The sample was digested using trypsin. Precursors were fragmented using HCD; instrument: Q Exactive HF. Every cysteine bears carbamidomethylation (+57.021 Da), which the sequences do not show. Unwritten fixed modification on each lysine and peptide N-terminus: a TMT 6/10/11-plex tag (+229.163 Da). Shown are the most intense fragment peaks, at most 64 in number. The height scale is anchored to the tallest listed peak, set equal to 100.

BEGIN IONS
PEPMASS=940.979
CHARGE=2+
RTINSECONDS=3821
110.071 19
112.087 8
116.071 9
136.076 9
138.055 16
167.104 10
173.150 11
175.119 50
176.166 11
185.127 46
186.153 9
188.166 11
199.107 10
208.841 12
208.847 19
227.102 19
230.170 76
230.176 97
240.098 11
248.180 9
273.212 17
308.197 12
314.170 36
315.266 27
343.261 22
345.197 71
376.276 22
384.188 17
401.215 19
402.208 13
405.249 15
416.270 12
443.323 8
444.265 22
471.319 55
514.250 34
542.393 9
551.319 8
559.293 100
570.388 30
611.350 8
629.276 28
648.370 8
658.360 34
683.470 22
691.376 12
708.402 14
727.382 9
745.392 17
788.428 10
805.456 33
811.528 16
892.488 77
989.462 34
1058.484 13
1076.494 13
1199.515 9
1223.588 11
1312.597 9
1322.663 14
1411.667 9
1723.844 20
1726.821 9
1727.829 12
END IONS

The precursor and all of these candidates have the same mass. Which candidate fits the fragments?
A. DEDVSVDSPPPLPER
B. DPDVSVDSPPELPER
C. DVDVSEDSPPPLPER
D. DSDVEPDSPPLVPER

Pick C, DVDVSEDSPPPLPER. The counts of b and y ions that match are 9 for A, 3 for B, 15 for C and 3 for D.

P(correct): 0.99
Labelled peaks:
559.293: b3
892.488: y8
230.170: whole tag
345.197: b1
175.119: y1
314.170: int VDV
658.360: b4
989.462: b7
805.456: y7
444.265: b2
227.102: int PE
401.215: y3
384.188: y3-NH3
745.392: b5
405.249: int PPPL
708.402: y6
1322.663: y12
1076.494: b8
1058.484: b8-H2O
691.376: y6-NH3
308.197: int PPL
416.270: a2
1223.588: y11
199.107: int PE-CO
788.428: y7-NH3
727.382: b5-H2O
112.087: imm(R-NH3)
611.350: y5